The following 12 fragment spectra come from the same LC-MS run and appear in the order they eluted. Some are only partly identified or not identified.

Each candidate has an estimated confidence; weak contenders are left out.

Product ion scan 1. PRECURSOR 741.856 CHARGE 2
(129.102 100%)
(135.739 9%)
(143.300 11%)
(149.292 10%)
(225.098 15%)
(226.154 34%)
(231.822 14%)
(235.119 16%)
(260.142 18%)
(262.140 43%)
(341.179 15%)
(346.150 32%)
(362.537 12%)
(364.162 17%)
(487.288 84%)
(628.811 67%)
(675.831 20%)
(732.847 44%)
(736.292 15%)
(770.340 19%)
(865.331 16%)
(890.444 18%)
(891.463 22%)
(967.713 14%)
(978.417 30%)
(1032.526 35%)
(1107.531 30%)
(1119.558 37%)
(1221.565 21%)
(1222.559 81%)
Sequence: EPHSSDTELPKDK
Est. probability: 0.90
Neutral mass: 1481.697 Da; Stretches of unproven order: E1-P2, S5-L9, P10-K11, D12-K13
Labelled peaks:
ion	m/z
y1-H2O+	129.102
internal-HS	225.098
internal-PK	226.154
internal-PH	235.119
y2+	262.140
b3-H2O+	346.150
b3+	364.162
y4+	487.288
y11++	628.811
parent-H2O++	732.847
b7-H2O+	736.292
b8-H2O+	865.331
b9-H2O+	978.417
y9+	1032.526
y10+	1119.558
b11+	1221.565

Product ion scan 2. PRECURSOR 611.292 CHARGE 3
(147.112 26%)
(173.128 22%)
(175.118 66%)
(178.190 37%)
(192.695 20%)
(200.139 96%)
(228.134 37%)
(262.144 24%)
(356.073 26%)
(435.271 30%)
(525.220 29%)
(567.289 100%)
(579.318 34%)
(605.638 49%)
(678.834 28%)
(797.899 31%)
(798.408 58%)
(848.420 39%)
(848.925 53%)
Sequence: none found
Neutral mass: 1830.854 Da

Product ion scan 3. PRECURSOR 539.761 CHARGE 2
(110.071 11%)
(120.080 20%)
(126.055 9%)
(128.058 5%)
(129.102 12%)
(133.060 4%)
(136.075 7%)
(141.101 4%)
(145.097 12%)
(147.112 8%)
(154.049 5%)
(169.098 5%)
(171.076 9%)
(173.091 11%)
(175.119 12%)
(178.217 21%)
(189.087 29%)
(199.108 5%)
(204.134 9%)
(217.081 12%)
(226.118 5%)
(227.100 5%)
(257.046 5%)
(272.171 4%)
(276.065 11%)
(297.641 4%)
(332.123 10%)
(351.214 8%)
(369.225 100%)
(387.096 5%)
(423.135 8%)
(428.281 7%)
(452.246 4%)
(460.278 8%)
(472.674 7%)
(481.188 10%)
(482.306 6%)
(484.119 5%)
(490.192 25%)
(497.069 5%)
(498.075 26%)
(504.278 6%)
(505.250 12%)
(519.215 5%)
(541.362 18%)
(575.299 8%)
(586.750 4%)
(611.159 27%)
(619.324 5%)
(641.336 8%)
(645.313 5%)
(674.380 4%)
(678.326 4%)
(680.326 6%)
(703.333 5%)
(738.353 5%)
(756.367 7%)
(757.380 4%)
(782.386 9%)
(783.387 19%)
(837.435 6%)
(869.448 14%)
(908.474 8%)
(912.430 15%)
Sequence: unknown
Neutral mass: 1077.507 Da

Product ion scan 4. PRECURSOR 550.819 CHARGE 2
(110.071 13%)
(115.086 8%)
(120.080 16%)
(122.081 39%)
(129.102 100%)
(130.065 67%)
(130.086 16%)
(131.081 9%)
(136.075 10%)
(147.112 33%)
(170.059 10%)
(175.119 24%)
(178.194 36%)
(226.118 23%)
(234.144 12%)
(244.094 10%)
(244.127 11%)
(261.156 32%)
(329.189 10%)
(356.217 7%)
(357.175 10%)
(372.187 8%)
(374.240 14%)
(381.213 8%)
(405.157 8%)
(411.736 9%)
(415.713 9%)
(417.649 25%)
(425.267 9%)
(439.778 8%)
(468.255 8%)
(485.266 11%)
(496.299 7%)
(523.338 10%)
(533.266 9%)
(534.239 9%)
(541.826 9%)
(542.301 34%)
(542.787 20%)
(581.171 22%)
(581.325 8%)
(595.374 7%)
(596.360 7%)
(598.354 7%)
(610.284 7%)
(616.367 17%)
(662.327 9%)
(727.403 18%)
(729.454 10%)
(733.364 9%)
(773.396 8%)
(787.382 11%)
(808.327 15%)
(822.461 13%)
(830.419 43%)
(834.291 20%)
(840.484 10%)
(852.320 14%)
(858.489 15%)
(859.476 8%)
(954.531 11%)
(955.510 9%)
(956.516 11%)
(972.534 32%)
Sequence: KINEIENLK
Est. probability: 0.35
Other possibilities: KINEIELNK 0.20; KNIEIENLK 0.10
Two adjacent residues could be the other way round.
Neutral mass: 1099.623 Da
Labelled peaks under the best match:
ion	m/z
y1-H2O+	129.102
y1-NH3+	130.086
y1+	147.112
y3+	374.240
b4+	485.266
parent-NH3++	542.301
b5-NH3+	581.325
b5+	598.354
y5+	616.367
b6+	727.403
b8+	954.531
y8-NH3+	955.510
y8+	972.534

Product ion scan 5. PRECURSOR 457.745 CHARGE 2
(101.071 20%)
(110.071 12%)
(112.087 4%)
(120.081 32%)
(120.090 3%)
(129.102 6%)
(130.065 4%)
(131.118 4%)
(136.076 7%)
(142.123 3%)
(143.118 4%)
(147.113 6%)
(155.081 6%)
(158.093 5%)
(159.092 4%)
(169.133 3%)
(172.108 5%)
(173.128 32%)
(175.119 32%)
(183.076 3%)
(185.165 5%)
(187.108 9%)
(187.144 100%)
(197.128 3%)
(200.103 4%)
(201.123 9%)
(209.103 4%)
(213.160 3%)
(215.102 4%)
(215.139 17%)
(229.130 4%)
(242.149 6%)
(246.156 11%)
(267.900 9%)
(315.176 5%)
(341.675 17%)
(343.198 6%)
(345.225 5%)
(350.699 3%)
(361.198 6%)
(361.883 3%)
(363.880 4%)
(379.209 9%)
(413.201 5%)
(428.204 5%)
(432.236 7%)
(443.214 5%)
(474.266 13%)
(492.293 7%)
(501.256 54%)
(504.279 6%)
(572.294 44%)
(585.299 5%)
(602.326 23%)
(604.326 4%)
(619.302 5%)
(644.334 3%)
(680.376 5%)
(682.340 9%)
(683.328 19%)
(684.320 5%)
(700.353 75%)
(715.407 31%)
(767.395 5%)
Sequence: none found
Neutral mass: 913.475 Da

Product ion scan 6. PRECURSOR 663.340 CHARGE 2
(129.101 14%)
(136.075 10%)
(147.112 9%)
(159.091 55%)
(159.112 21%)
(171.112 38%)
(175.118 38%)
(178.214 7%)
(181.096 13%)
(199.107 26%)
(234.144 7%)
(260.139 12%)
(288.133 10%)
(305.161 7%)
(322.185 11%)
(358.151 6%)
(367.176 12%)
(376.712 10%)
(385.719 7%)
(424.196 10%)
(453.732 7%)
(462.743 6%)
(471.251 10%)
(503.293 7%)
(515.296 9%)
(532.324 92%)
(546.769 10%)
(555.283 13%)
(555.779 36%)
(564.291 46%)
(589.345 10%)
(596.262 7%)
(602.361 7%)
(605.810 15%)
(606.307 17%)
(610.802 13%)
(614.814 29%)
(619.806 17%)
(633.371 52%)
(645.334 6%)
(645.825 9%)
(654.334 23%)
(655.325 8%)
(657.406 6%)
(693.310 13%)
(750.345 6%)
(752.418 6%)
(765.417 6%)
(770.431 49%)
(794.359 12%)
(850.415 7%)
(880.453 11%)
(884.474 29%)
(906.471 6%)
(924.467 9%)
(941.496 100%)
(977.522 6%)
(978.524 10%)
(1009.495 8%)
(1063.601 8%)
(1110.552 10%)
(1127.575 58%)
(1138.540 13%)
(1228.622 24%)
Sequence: no reliable match
Neutral mass: 1324.665 Da

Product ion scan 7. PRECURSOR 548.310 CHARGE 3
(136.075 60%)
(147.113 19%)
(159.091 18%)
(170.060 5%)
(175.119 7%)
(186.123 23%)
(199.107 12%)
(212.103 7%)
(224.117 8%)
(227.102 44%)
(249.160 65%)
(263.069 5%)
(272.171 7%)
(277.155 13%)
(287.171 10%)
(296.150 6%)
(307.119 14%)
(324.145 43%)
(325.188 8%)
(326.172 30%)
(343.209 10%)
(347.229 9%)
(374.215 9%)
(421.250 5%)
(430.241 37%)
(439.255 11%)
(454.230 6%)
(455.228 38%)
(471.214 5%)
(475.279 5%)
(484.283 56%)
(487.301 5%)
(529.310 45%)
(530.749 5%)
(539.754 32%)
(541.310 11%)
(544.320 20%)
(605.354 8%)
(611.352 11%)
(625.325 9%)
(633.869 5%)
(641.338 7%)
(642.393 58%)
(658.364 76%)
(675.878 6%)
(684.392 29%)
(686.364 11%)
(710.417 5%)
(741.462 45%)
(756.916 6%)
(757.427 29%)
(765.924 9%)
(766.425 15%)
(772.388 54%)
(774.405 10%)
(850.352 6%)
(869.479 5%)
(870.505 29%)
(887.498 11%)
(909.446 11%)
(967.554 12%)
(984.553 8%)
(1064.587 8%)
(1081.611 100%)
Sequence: unassigned
Neutral mass: 1641.908 Da
Part of the spectrum fits: LYTGKPNLVNGLQAR, 3+, precursor 548.64. Ions: y1+ 175.119, b2+ 277.155, y3+ 374.215, y4+ 487.301, y5+ 544.320, y6+ 658.364, y7+ 757.427, b8+ 887.498, y9+ 984.553, y10+ 1081.611

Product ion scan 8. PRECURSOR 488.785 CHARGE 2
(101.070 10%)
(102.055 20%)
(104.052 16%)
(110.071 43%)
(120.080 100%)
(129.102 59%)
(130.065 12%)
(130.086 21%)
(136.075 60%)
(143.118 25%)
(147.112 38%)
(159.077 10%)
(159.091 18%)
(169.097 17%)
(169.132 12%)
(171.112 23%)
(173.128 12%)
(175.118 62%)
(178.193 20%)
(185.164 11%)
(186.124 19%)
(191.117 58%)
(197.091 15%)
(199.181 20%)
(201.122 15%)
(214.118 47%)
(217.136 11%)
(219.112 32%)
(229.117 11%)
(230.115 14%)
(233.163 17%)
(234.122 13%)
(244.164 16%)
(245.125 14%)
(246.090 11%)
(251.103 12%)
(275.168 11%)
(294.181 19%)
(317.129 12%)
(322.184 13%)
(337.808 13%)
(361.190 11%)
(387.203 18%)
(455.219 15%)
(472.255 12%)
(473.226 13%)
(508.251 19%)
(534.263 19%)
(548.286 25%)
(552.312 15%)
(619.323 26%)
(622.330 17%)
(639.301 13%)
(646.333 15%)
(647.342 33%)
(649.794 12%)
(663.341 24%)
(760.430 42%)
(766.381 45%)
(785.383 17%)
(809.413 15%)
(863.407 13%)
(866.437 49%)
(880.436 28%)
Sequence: unknown
Neutral mass: 975.555 Da

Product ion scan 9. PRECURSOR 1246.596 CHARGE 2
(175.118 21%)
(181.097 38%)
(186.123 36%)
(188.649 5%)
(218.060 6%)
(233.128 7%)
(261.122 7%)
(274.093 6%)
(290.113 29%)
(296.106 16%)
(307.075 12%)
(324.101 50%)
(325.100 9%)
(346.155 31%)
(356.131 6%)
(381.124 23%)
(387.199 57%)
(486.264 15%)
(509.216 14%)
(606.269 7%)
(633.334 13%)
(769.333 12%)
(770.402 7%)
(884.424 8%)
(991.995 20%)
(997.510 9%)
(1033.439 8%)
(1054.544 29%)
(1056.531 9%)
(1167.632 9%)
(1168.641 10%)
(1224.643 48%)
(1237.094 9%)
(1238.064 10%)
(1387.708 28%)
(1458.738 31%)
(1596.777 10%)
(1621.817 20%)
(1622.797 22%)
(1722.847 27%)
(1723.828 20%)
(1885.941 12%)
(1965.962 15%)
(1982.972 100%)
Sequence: unidentified
Neutral mass: 2491.177 Da
Part of the spectrum fits: YC[Carbamidomethyl]GKPYTYAYGLGLNHFVPDR, 2+, precursor 1246.10. Ions: y1+ 175.118, b2+ 324.101, b3+ 381.124, y3+ 387.199, y4+ 486.264, b4+ 509.216, b5+ 606.269, y5+ 633.334, b6+ 769.333, b8+ 1033.439, y9+ 1054.544, y10+ 1167.632, y11+ 1224.643, y12+ 1387.708, y14+ 1621.817, y17+ 1982.972

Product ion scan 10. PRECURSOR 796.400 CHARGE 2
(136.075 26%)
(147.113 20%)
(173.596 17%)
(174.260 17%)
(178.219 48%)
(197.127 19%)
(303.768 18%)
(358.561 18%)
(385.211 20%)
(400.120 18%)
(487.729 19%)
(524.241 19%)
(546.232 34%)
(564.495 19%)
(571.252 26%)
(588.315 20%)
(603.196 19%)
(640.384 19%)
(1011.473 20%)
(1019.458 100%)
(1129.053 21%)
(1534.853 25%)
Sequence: no peptide assigned
Neutral mass: 1590.785 Da

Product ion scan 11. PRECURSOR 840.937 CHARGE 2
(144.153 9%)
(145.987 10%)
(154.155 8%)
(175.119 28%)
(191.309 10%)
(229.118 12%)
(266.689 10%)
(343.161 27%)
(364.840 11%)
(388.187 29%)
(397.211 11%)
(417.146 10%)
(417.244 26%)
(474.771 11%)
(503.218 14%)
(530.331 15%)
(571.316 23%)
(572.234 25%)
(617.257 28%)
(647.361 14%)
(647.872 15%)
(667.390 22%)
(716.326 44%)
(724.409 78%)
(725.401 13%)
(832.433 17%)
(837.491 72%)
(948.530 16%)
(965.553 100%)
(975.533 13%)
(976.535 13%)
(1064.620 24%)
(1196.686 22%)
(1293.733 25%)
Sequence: no reliable match
Neutral mass: 1679.859 Da

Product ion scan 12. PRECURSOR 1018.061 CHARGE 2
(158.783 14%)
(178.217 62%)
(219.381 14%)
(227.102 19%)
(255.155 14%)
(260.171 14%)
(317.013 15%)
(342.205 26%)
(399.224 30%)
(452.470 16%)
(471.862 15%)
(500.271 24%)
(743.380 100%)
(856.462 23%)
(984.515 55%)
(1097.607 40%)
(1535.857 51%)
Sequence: no reliable match
Neutral mass: 2034.107 Da

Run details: The origin of the sample is Homo sapiens. The protease here was trypsin. Instrument = Orbitrap Fusion Lumos.